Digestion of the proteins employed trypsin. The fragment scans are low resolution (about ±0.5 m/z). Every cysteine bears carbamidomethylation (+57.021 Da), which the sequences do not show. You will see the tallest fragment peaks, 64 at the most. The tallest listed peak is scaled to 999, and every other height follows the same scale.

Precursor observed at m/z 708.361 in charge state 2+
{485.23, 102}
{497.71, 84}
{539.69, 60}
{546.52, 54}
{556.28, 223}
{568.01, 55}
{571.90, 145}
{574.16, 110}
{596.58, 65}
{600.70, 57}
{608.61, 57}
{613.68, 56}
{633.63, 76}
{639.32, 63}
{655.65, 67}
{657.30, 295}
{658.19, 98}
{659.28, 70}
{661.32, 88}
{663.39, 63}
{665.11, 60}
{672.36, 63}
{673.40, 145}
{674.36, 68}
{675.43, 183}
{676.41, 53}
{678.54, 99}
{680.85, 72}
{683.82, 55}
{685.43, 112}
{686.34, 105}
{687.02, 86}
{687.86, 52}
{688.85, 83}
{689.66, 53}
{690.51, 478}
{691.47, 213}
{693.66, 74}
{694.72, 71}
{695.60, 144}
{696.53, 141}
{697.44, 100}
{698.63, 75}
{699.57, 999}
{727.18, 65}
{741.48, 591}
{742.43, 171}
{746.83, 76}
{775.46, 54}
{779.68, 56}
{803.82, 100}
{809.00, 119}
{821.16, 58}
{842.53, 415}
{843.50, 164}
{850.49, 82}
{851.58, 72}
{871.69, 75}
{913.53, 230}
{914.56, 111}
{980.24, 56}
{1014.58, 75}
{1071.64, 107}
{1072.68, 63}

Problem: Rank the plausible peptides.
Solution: SGAEGTATPVDAAIR, probability 99%

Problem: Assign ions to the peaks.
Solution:
485.23	b6-H2O
556.28	b7-H2O
574.16	b7
657.30	b8-H2O
658.19	b8-H2O M+1
675.43	b8
676.41	b8 M+1
699.57	parent-H2O++
741.48	y7
742.43	y7 M+1
842.53	y8
843.50	y8 M+1
913.53	y9
914.56	y9 M+1
1014.58	y10
1071.64	y11
1072.68	y11 M+1

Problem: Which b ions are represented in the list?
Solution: b7 and b8.

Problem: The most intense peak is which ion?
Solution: m/z: 699.57 | Ion: parent-H2O++ | Description: the whole peptide after loss of water